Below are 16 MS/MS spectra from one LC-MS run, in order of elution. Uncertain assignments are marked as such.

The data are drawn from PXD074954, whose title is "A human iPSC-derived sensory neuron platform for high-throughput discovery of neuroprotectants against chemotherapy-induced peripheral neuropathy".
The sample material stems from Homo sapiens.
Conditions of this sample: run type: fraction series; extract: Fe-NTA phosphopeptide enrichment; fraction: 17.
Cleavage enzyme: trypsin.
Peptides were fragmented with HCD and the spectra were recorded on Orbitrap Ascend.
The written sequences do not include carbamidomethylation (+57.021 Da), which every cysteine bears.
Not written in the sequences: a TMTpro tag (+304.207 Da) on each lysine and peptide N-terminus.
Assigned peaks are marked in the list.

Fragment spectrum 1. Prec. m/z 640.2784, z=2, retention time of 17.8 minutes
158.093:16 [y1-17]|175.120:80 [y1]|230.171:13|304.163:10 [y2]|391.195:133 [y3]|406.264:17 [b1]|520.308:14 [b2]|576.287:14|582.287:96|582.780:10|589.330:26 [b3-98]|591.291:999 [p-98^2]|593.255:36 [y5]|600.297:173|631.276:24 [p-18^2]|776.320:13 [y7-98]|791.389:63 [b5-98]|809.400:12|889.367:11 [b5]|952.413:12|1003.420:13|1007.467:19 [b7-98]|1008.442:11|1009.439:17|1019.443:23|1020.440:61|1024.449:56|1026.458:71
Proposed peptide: TNS(+79.97)SDSER
Conf.: 0.98
Alternatives: -
Precursor error: +0.7 ppm
Share of listed intensity explained: 72%

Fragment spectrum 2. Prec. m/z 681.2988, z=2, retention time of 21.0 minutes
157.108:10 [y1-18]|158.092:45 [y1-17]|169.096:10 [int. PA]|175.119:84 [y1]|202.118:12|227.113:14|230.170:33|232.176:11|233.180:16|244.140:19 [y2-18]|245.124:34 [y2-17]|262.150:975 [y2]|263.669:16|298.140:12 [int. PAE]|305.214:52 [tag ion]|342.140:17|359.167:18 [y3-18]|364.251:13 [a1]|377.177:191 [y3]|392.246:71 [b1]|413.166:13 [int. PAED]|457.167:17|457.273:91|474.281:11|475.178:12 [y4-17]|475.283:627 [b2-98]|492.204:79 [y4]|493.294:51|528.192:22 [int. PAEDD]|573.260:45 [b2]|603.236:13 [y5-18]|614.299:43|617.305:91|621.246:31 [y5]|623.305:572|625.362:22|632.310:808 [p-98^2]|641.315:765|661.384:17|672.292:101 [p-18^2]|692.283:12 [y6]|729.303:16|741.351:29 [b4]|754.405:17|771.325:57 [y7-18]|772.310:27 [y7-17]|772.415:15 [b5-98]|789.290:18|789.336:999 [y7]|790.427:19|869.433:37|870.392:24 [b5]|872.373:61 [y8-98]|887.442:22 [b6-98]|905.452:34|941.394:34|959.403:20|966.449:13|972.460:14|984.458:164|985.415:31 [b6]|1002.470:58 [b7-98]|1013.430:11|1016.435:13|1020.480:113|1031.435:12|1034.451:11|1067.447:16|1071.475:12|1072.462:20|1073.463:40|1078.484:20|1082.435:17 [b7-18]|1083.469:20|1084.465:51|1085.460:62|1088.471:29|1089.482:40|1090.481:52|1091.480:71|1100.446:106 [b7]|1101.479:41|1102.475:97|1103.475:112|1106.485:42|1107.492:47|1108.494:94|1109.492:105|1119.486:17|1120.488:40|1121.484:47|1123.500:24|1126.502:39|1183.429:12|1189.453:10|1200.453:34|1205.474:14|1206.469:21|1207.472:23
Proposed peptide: ST(+79.97)PAEDDSR
Conf.: 0.99
Alternatives: -
Precursor error: -0.1 ppm
Share of listed intensity explained: 57%

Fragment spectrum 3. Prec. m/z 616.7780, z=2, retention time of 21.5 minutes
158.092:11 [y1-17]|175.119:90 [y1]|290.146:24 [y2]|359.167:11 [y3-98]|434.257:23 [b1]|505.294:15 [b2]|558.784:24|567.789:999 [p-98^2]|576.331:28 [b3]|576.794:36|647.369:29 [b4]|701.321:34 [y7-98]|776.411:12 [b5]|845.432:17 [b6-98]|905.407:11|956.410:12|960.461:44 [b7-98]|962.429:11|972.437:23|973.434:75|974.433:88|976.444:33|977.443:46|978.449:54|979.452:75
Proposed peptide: EAAAES(+79.97)DR
Conf.: 0.99
Alternatives: -
Precursor error: +0.6 ppm
Share of listed intensity explained: 73%

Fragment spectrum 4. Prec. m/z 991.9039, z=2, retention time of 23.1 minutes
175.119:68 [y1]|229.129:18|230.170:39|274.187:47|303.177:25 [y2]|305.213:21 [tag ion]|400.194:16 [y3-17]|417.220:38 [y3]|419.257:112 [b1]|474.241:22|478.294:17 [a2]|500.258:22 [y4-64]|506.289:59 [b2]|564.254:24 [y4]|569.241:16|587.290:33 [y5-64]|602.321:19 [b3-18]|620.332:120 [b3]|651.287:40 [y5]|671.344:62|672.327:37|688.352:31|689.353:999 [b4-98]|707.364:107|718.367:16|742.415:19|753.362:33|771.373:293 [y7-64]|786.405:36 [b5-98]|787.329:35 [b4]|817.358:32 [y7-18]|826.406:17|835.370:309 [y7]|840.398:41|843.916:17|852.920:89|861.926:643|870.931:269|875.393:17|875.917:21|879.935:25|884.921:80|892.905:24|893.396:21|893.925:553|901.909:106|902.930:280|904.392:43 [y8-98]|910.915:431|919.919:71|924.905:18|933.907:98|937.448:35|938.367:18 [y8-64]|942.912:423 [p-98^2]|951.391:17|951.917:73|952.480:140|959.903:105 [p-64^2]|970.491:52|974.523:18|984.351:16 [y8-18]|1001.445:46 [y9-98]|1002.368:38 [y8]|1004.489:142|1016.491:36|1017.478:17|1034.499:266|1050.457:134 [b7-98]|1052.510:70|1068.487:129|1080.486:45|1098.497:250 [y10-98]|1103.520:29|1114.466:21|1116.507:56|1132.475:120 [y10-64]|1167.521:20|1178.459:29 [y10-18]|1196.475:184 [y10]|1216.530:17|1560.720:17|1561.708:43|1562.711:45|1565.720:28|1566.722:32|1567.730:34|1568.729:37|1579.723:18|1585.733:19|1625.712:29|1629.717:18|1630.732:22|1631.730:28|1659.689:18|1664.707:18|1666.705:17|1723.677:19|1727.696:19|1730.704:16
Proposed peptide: NSNS(+79.97)PPS(+79.97)PSSM(+15.99)NQR
Conf.: 0.98
Alternatives: -
Precursor error: +0.3 ppm
Share of listed intensity explained: 43%

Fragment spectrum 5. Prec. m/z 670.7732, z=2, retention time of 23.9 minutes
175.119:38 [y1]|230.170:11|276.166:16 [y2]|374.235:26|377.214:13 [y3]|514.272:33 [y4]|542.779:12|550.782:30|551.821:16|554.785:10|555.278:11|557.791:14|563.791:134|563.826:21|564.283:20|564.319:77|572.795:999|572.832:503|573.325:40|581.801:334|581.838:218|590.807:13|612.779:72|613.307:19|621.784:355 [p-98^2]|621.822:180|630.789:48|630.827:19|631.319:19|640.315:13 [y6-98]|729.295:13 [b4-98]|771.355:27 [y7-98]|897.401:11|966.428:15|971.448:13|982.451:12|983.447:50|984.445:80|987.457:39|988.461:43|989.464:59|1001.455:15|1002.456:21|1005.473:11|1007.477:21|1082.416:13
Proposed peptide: S(+79.97)MGS(+79.97)HTTR
Conf.: 0.90
Alternatives: -
Precursor error: +0.1 ppm
Share of listed intensity explained: 14%

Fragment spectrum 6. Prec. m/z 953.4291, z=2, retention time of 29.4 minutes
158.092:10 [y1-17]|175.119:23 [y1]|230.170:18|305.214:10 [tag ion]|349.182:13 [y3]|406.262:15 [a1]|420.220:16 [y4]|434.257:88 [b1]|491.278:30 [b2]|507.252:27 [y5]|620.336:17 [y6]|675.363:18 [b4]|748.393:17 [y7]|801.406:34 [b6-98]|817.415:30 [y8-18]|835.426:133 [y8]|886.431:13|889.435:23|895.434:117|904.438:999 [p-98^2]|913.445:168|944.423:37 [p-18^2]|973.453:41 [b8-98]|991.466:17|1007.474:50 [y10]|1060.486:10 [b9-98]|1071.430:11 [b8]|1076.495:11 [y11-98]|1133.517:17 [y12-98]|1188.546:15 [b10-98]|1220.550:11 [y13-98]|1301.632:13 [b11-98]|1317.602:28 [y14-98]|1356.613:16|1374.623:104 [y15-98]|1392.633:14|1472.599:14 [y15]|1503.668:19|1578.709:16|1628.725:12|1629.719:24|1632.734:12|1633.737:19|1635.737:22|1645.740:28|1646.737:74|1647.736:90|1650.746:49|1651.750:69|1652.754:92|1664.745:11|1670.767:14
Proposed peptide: EGPSGS(+79.97)GDSQLSASSR
Conf.: 0.98
Alternatives: -
Precursor error: -0.1 ppm
Share of listed intensity explained: 66%

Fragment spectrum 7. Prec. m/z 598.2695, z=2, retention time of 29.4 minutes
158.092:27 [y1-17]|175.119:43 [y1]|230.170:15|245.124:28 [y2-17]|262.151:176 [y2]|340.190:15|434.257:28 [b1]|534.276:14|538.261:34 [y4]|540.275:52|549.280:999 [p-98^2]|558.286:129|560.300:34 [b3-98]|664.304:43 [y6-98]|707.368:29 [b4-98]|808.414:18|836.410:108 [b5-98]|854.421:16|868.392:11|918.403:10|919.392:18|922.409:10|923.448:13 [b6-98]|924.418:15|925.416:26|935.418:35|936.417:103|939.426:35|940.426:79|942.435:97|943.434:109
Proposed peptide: EGS(+79.97)FESR
Conf.: 0.99
Alternatives: -
Precursor error: +0.1 ppm
Share of listed intensity explained: 66%

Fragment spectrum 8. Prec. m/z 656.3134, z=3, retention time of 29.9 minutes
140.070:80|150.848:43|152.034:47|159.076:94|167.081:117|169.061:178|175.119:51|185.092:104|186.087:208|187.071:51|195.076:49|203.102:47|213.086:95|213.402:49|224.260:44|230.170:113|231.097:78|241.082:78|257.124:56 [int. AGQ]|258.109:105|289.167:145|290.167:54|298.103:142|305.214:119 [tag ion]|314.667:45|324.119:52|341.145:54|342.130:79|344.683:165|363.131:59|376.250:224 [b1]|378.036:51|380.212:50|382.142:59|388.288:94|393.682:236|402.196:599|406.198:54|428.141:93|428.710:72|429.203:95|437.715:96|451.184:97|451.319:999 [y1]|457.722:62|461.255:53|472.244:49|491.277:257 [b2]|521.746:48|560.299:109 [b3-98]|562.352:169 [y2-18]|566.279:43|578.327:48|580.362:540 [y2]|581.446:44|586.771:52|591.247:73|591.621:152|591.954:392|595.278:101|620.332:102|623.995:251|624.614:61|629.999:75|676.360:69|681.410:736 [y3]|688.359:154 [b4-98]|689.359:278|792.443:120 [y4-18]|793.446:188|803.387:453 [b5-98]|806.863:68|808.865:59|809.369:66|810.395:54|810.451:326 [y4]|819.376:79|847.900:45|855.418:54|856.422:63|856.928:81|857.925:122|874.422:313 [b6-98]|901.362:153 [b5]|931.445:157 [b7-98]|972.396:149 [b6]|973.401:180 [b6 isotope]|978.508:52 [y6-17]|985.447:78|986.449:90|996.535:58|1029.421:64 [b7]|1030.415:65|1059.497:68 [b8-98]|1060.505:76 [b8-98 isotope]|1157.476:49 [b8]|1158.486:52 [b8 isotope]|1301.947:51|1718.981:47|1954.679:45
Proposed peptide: ADS(+79.97)QDAGQETEK
Conf.: 0.99
Alternatives: -
Precursor error: +0.3 ppm
Share of listed intensity explained: 43%

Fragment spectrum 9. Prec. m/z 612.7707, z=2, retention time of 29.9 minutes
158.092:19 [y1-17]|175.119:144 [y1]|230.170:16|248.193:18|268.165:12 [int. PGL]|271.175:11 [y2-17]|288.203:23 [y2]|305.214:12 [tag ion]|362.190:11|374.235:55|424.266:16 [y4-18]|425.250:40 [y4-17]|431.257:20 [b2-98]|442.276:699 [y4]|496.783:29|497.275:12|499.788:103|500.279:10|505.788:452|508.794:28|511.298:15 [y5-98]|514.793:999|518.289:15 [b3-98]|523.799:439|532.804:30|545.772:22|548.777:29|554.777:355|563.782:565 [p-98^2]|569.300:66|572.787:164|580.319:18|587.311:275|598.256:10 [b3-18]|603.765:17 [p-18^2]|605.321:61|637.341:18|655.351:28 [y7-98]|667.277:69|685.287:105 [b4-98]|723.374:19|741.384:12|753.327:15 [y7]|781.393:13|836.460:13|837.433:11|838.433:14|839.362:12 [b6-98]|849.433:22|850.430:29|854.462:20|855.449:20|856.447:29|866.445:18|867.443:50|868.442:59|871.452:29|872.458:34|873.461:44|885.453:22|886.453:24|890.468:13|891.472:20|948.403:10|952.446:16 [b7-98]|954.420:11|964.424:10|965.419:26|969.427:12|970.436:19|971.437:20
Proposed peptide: S(+79.97)GSS(+79.97)PGLR
Conf.: 0.99
Alternatives: -
Precursor error: -0.4 ppm
Share of listed intensity explained: 32%

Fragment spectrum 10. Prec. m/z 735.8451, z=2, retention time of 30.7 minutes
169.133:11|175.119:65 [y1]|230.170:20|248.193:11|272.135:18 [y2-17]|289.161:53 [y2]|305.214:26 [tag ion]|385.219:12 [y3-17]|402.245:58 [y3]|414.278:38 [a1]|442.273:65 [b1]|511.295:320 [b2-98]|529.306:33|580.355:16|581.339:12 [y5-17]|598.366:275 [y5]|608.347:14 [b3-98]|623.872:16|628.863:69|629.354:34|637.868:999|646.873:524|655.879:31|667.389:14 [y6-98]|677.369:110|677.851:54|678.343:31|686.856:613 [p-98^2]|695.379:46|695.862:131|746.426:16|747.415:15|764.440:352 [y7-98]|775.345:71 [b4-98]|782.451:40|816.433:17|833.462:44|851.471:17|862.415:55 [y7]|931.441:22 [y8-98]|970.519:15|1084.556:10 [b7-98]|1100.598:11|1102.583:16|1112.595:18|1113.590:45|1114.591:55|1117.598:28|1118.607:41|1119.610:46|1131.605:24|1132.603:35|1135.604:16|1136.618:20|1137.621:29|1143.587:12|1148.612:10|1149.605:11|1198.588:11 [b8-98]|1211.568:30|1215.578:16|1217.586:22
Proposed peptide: HS(+79.97)PS(+79.97)PVLNR
Conf.: 0.99
Alternatives: -
Precursor error: +0.2 ppm
Share of listed intensity explained: 43%

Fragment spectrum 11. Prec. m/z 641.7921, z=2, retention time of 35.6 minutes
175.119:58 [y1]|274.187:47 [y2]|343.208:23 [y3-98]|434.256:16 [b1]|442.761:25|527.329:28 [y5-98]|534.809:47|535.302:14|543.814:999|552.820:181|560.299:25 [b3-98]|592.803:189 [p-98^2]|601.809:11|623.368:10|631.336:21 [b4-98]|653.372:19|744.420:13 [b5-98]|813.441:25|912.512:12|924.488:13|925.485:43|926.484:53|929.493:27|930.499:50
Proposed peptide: EGS(+79.97)ALS(+79.97)VR
Conf.: 0.99
Alternatives: -
Precursor error: +0.4 ppm
Share of listed intensity explained: 22%

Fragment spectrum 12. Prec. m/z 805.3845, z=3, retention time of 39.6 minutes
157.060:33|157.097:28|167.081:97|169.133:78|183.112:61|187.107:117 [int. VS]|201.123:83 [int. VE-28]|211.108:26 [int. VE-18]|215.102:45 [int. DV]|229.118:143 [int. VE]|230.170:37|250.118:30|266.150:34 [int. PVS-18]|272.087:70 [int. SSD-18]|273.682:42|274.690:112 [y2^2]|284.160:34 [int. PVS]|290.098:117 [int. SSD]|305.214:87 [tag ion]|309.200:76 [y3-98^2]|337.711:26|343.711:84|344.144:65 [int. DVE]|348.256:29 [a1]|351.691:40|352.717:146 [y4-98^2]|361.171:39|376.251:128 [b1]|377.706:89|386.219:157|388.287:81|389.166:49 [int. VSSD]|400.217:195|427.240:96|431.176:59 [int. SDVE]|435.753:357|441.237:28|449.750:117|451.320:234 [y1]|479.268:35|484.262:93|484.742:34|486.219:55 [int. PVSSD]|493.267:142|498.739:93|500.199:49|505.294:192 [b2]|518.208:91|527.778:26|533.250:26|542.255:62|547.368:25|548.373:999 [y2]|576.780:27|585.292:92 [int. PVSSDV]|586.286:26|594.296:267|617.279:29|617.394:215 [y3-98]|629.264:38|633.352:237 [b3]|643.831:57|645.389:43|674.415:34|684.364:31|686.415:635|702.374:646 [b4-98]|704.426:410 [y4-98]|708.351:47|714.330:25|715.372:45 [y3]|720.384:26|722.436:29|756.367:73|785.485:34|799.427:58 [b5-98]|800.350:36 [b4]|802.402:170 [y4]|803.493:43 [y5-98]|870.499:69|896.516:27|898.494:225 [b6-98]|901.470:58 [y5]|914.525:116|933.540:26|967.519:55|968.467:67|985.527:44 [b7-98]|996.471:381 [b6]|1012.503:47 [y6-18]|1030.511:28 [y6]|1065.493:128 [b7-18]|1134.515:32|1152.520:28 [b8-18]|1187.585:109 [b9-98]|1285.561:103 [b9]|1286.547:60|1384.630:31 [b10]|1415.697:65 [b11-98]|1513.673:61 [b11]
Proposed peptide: AEQS(+79.97)PVSSDVEVSS(+79.97)PK
Conf.: 0.99
Alternatives: -
Precursor error: +0.2 ppm
Share of listed intensity explained: 59%

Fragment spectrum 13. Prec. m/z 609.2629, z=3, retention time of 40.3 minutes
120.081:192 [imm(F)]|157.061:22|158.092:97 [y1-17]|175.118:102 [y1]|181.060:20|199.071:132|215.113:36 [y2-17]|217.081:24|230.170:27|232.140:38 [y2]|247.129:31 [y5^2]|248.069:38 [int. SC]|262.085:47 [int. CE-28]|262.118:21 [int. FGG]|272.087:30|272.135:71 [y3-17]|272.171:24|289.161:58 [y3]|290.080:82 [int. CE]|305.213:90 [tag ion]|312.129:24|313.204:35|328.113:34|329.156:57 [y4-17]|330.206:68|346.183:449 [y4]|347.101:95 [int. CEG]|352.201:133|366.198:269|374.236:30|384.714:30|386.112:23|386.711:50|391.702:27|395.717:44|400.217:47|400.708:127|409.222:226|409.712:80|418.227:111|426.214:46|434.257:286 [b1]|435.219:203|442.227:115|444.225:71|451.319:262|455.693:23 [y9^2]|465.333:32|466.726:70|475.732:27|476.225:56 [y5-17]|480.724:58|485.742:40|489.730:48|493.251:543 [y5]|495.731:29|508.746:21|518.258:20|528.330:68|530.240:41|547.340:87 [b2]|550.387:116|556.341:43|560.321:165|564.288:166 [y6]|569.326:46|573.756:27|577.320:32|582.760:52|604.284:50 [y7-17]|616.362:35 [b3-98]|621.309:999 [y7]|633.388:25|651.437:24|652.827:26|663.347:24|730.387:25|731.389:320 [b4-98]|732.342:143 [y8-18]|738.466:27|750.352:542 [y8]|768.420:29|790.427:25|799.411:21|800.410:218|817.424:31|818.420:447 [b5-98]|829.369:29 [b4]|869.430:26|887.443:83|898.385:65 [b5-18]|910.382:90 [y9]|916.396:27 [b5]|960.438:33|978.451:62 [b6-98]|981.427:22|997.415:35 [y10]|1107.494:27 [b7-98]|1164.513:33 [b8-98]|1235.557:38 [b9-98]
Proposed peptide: ELS(+79.97)DSCEGAFGGGR
Conf.: 0.99
Alternatives: -
Precursor error: -0.3 ppm
Share of listed intensity explained: 59%

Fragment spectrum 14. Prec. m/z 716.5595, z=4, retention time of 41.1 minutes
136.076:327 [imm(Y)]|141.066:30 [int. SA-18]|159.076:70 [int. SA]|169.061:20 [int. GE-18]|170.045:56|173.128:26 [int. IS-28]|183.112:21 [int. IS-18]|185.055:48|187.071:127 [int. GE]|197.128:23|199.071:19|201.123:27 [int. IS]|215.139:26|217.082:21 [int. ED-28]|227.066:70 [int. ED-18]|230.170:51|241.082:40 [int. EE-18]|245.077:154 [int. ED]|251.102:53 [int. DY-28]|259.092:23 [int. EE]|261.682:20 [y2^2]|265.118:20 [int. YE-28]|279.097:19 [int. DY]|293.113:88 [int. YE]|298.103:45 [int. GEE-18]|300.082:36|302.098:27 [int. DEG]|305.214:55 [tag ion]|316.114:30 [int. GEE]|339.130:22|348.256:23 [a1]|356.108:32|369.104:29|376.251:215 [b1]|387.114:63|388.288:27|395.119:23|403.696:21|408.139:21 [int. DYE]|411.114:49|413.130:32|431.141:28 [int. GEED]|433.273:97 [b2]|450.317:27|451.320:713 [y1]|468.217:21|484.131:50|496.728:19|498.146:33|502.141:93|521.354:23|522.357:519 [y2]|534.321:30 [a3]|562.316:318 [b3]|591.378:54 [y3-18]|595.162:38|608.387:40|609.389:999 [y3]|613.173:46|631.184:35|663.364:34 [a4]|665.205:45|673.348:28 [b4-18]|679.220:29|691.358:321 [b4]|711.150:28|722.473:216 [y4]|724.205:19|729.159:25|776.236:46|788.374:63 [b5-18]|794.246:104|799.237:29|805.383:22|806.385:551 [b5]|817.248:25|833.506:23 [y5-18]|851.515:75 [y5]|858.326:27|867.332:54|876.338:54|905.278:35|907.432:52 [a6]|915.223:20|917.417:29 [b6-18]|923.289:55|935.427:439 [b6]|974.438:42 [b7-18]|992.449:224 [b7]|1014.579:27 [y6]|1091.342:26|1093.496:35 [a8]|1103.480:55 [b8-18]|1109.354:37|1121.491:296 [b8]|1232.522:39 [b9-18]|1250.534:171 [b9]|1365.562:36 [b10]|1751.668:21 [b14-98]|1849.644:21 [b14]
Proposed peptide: AGEEDEGEEDS(+79.97)DSDYEISAK
Conf.: 0.60
Alternatives: AGEEDEGEEDSDS(+79.97)DYEISAK [0.40]
The doubt is over which residue is modified.

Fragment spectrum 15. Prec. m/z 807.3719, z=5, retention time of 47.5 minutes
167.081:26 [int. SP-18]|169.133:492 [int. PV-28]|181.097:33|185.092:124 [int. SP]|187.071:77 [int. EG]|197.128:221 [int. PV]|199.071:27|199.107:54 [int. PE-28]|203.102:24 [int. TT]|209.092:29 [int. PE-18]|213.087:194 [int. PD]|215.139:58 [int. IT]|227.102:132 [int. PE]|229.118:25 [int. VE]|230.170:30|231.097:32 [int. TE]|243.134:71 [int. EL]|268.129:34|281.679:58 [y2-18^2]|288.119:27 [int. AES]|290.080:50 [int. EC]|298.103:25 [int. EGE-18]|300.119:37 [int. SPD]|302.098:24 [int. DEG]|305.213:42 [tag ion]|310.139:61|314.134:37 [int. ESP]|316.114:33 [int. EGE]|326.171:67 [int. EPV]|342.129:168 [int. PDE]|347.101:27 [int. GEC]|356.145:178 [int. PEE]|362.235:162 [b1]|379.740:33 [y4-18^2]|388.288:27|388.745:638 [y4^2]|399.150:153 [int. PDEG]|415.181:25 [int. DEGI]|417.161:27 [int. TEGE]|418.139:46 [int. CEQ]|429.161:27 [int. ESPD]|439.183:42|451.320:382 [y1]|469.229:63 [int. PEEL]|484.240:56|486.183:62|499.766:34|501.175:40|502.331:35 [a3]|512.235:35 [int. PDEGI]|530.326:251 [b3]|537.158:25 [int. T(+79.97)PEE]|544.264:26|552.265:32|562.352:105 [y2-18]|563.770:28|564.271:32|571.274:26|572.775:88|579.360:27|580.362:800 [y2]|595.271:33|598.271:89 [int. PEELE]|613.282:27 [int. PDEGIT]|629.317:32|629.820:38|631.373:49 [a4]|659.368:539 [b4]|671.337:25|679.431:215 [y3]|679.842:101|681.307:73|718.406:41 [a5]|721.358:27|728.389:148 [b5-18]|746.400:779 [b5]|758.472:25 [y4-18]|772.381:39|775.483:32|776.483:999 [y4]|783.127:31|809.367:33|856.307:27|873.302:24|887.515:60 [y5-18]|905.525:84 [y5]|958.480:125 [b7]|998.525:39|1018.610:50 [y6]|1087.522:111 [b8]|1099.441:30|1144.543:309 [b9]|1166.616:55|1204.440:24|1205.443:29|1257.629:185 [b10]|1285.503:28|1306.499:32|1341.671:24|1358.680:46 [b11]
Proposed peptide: GPAESPDEGITTTEGEGECEQT(+79.97)PEELEPVEK
Conf.: 0.70
Alternatives: GPAESPDEGITT(+79.97)TEGEGECEQTPEELEPVEK [0.15]; GPAESPDEGITTT(+79.97)EGEGECEQTPEELEPVEK [0.10]
The doubt is over which residue is modified.

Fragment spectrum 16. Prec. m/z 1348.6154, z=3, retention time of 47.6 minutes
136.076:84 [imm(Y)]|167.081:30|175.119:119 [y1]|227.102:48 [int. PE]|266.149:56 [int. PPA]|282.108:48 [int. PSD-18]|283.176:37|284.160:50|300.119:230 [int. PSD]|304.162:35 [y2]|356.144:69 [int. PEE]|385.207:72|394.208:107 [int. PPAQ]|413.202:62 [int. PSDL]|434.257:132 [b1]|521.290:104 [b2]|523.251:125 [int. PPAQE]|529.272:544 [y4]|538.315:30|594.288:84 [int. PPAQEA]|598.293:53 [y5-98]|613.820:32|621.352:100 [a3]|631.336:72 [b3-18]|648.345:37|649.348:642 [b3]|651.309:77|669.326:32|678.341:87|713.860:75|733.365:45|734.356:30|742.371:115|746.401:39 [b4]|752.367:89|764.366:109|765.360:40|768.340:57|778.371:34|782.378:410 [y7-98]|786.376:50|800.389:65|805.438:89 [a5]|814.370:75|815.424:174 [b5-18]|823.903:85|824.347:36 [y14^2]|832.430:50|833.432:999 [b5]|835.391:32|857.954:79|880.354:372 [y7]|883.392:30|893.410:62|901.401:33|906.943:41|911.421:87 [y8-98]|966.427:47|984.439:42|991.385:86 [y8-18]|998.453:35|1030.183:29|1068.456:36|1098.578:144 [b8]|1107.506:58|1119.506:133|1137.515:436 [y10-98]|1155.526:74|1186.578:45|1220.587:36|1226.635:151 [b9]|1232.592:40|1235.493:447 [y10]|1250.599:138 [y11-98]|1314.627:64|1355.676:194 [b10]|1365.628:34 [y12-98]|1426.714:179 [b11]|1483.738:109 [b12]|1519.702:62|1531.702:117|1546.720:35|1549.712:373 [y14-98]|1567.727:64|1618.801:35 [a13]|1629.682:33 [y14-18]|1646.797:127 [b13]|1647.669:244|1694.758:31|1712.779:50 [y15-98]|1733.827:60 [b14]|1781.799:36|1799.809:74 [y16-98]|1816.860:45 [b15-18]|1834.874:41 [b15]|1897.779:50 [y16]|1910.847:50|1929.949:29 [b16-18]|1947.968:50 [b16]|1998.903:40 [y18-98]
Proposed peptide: ESQPSPPAQEAGYSTLAQSYPSDLPEEPSS(+79.97)PQER
Conf.: 0.98
Alternatives: -
Precursor error: -0.9 ppm
Share of listed intensity explained: 73%